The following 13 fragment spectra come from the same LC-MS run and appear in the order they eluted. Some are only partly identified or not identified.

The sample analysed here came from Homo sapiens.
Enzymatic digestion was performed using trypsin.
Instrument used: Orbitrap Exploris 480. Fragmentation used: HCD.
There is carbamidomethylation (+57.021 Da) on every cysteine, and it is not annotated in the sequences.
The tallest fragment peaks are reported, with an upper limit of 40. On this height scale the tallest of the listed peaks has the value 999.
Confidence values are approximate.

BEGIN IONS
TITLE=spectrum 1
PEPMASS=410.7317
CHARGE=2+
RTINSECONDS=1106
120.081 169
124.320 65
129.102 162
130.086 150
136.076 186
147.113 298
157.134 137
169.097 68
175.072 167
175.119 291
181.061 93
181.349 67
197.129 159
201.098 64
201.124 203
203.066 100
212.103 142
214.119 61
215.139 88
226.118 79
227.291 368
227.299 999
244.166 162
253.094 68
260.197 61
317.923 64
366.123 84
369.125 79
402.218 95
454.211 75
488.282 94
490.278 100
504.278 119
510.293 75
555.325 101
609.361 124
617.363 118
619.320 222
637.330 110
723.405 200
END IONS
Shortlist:
  PNVYSIK	99%
Mods: none
Monoisotopic mass: 819.4491 Da
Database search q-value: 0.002
Species: Homo sapiens
Precursor neutral mass: 819.449 Da
Peak labels: 129.10: y1-H2O; 130.09: y1-NH3; 136.08: imm. Y; 147.11: y1; 212.10: b2; 260.20: y2; 402.22: prec-NH3++; 510.29: y4; 609.36: y5; 723.41: y6

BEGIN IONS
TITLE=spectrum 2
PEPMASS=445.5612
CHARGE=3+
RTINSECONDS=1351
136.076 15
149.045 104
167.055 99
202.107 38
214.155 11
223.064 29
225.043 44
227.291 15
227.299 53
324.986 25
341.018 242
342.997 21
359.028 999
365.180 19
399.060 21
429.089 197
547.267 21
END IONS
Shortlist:
  QIPFDTTNN(+0.98)RK	10%
  QIPFDTTN(+0.98)NRK	10%
  QIPFDTTNNR(+0.98)K	10%
  another sequence or form	70%
Precursor neutral mass: 1333.662 Da
Peak labels, assuming the first: 214.16: a2; 365.18: y9+++; 547.27: y9++

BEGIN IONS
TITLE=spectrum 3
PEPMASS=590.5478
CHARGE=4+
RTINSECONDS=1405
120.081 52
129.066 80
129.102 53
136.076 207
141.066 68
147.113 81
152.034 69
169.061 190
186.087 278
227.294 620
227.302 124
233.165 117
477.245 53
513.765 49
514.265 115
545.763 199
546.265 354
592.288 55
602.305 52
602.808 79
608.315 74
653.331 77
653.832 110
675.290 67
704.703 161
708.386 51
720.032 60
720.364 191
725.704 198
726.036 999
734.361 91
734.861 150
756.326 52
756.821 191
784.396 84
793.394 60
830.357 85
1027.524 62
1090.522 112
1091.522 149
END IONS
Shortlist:
  GQPREPQVYTLPPSREEM(+15.99)TK	40%
  another sequence or form	60%
Precursor neutral mass: 2358.162 Da
Peak labels: 129.10: y1-H2O; 136.08: imm. Y; 147.11: y1; 169.06: b2-NH3; 186.09: b2; 513.77: y9-CH4SO++; 545.76: y9++; 602.31: y10++; 608.32: internal-PREPQ; 734.36: y12++; 734.86: y12++ 13C; 793.39: b7; 1090.52: y9; 1091.52: y9 13C

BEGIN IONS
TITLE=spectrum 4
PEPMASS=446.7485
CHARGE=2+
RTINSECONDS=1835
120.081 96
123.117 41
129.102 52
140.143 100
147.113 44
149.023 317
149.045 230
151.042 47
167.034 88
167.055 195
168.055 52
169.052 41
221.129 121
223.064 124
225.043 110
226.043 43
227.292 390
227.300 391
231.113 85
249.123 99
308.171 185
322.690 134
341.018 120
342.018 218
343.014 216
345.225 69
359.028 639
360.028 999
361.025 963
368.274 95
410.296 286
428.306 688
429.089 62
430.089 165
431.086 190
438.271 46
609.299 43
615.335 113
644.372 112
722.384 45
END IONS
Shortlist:
  VALGNTW(+3.99)K	35%
  another sequence or form	65%
Precursor neutral mass: 891.482 Da
Peak labels: 129.10: y1-H2O; 147.11: y1; 609.30: y5; 722.38: y6

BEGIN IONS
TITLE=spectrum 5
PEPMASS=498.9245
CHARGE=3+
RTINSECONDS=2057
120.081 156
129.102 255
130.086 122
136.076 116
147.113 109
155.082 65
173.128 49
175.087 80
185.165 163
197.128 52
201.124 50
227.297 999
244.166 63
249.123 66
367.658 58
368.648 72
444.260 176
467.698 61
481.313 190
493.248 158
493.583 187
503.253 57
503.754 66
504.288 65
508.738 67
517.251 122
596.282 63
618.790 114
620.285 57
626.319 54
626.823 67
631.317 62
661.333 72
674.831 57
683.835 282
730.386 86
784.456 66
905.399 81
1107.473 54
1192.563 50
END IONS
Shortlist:
  KDEDLFREW(+15.99)LK	70%
  another sequence or form	30%
Precursor neutral mass: 1493.752 Da
Peak labels: 120.08: imm. F; 129.10: y1-H2O; 130.09: y1-NH3; 147.11: y1; 444.26: y3-H2O; 493.25: prec-NH3+++; 493.58: prec-NH3+++ 13C; 504.29: y7++; 508.74: b8-NH3++; 517.25: b8++; 626.32: y9++; 626.82: y9++ 13C; 674.83: b10++; 683.84: y10++; 730.39: y5-NH3

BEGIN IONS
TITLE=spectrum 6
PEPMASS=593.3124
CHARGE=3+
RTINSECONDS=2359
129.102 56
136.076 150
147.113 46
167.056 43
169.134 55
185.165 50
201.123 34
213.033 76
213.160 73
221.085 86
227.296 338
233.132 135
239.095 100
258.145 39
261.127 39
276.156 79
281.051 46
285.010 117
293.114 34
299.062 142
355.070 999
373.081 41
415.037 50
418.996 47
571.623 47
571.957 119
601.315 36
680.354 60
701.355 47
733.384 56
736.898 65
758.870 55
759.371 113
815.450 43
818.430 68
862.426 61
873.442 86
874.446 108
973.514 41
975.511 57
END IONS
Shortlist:
  AAYLQ(+0.98)ETGKPLDETLK	85%
  another sequence or form	15%
Mods: deamidation on Q5
Monoisotopic mass: 1776.9145 Da
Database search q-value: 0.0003
Species: Homo sapiens
Precursor neutral mass: 1776.915 Da
Peak labels: 129.10: y1-H2O; 136.08: imm. Y; 147.11: y1; 680.35: y12++; 736.90: y13++; 815.45: y7; 818.43: y14++

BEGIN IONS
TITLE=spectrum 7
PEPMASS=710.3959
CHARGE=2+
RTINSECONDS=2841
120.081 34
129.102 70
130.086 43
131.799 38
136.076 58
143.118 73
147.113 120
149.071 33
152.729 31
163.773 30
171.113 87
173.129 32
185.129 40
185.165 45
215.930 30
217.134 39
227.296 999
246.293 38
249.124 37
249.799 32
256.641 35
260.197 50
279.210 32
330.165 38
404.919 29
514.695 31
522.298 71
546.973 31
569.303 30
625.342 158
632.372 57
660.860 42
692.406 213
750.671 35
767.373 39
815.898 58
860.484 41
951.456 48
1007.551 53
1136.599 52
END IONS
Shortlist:
  VALEFLDRESIK	99%
Mods: none
Monoisotopic mass: 1418.7769 Da
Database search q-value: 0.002
Precursor neutral mass: 1418.777 Da
Peak labels: 120.08: imm. F; 129.10: y1-H2O; 130.09: y1-NH3; 143.12: a2; 147.11: y1; 171.11: b2; 260.20: y2; 330.17: internal-ESI; 625.34: y10++; 632.37: y5; 660.86: y11++; 860.48: y7; 1007.55: y8; 1136.60: y9

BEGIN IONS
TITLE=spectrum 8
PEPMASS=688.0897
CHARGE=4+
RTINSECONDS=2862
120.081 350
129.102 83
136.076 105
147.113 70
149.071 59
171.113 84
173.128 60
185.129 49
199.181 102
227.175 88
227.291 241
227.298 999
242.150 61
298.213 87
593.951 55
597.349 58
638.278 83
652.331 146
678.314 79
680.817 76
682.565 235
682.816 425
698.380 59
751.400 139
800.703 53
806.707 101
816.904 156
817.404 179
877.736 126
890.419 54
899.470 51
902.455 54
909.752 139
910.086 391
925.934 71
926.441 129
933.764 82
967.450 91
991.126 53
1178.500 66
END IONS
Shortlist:
  ITEEERHVQDQPLGM(+15.99)AFVTFQEK at M+1	90%
Mods: oxidation on M15
Monoisotopic mass: 2747.3225 Da
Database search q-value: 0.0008
Species: Homo sapiens
Precursor neutral mass: 2748.330 Da (M+1 peak)
Peak labels: 120.08: imm. F; 129.10: y1-H2O; 147.11: y1; 593.95: b15+++; 652.33: y5; 751.40: y6; 816.90: b14++; 817.40: b14++ 13C; 890.42: b15++; 925.93: b16++; 926.44: b16++ 13C

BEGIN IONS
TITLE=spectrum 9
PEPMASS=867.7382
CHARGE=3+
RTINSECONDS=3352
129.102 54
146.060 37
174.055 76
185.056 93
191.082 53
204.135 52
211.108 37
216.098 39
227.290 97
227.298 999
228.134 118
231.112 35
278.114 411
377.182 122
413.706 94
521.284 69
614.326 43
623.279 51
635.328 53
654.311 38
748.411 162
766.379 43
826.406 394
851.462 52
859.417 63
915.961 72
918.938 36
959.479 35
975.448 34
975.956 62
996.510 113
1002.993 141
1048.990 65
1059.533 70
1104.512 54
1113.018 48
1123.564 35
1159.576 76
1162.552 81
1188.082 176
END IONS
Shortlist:
  SW(+3.99)VQFNSNSQLM(+15.99)YGLPDSSHVGK	40%
  another sequence or form	60%
Precursor neutral mass: 2600.193 Da
Peak labels: 129.10: y1-H2O; 204.14: y2; 278.11: b2; 377.18: b3; 413.71: y8++; 614.33: y6; 623.28: internal-PDSSHV; 826.41: y8; 975.45: y18++; 975.96: y18++ 13C; 996.51: y10; 1048.99: y19++; 1104.51: y20-NH3++; 1113.02: y20++; 1159.58: y11; 1162.55: y21++

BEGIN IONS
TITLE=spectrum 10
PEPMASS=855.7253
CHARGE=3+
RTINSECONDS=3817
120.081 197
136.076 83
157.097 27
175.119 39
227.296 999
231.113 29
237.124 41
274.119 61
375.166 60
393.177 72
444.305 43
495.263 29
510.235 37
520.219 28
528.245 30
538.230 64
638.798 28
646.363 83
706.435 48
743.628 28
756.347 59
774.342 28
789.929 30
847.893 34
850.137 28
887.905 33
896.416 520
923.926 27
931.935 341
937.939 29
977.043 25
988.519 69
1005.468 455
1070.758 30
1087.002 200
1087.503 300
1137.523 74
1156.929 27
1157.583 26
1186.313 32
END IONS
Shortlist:
  GSFTYFAPSNEAW(+3.99)DNLDSDIRR	35%
  another sequence or form	65%
Precursor neutral mass: 2564.154 Da
Peak labels: 120.08: imm. F; 136.08: imm. Y; 175.12: y1; 274.12: b3-H2O; 375.17: b4-H2O; 393.18: b4; 444.31: y3; 538.23: b5-H2O; 638.80: y10-NH3++; 646.36: y5; 774.34: b7; 847.89: y14++; 887.91: y15-NH3++; 896.42: y15++; 931.94: y16++; 988.52: y8; 1005.47: y17++; 1087.00: y18++; 1087.50: y18++ 13C; 1137.52: y19++

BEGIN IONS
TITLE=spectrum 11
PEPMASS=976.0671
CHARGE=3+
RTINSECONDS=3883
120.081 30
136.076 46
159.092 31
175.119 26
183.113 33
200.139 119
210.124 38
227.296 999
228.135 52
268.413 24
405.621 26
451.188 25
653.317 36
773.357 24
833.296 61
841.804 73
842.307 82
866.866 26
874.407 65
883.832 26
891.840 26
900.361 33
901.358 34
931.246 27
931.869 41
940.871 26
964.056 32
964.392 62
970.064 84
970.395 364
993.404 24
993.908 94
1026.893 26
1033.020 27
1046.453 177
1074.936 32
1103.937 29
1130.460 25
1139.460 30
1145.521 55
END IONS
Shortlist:
  QVYEEEYGSSLEDDVVGDTSGYYQR with a calcium ion in place of two protons (+37.947 Da); the site is not settled	40%
  another sequence or form	60%
Precursor neutral mass: 2925.179 Da
Peak labels: 136.08: imm. Y; 175.12: y1; 200.14: a2; 210.12: b2-H2O; 228.14: b2; 773.36: y6; 874.41: y7; 900.36: y23+++; 970.06: prec-H2O+++; 970.40: prec-NH3+++; 993.40: y18++; 1046.45: y9; 1074.94: y19++; 1130.46: y20-H2O++; 1139.46: y20++; 1145.52: y10

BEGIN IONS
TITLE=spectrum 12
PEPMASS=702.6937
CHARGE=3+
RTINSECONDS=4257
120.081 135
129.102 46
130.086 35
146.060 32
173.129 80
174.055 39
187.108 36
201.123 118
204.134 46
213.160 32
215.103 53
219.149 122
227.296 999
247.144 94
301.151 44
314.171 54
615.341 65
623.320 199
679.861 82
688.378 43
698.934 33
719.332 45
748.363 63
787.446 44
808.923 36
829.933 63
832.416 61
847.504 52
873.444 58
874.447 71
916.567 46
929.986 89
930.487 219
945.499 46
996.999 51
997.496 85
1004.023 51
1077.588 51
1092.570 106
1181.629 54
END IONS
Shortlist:
  ISGW(+3.99)TQALPDM(+15.99)VVSHLFGK	35%
  another sequence or form	65%
Precursor neutral mass: 2105.059 Da
Peak labels: 120.08: imm. F; 129.10: y1-H2O; 130.09: y1-NH3; 173.13: a2; 187.11: y2-NH3; 201.12: b2; 204.13: y2; 301.15: internal-TQA; 623.32: y11++; 679.86: y12++; 688.38: y6; 748.36: b7; 787.45: y7; 829.93: y15++; 997.00: y18++; 997.50: y18++ 13C; 1181.63: y11-CH4SO

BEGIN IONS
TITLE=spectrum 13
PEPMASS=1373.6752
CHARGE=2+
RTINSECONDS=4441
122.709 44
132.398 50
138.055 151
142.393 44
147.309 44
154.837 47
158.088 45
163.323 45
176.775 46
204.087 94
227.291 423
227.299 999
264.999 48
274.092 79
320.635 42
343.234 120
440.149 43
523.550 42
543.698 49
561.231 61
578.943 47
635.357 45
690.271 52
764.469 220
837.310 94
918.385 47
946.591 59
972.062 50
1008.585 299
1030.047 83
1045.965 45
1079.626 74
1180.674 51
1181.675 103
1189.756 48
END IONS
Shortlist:
  N(+0.98)GGPAYEM(+15.99)PAFTAELTAPFPPVGAPVK	80%
  another sequence or form	20%
Precursor neutral mass: 2745.336 Da
Peak labels: 343.23: y3; 440.15: internal-YEM(+15.99); 561.23: b6; 690.27: b7; 764.47: y8; 837.31: b8; 1008.59: y10; 1079.63: y11; 1180.67: y12